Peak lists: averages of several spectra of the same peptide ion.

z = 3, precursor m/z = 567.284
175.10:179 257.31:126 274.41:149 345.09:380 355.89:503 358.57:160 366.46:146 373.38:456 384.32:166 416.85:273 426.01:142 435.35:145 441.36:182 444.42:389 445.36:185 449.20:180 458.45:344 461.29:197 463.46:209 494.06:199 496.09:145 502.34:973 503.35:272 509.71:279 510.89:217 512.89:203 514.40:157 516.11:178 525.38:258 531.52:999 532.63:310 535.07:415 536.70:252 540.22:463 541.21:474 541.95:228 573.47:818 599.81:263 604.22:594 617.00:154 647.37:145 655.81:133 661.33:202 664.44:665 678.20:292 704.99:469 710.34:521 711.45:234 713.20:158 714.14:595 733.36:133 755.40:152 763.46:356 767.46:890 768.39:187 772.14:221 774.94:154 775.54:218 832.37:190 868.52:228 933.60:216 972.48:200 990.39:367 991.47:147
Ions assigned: y1 at 175.10, y2 at 274.41, b1 at 345.09, y6(2+) at 355.89, y11(3+) at 366.46, y3 at 373.38, y7(2+) at 384.32, b2 at 444.42, b7-H2O(2+) at 458.45, y9(2+) at 463.46, b8(2+) at 496.09, y4 at 502.34, y4 iso1 at 503.35, y5 at 573.47, b10(2+) at 599.81, b3 at 604.22, b4 at 661.33, b11(2+) at 664.44, b12-H2O(2+) at 704.99, y6 at 710.34, y6 iso1 at 711.45, b12(2+) at 714.14, b13(2+) at 763.46, y7 at 767.46, y7 iso1 at 768.39, b5 at 775.54, b6 at 832.37, y8 at 868.52, b7 at 933.60, b8-H2O at 972.48, b8 at 990.39, b8 iso1 at 991.47
Plausible peptides:
#1 (+229.16)-DVC(+57.02)GNGTGHAEVVR: 0.99
PTMs: a TMT 6/10/11-plex tag on the N-terminus and carbamidomethylation on C3 | Calculated monoisotopic mass: 1698.8311 Da | Order not fixed by the main ion series: none

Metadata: The biological source of the sample is Zea mays. MS/MS fragmentation: CID. MS2 resolution: low (0.5 m/z tolerance).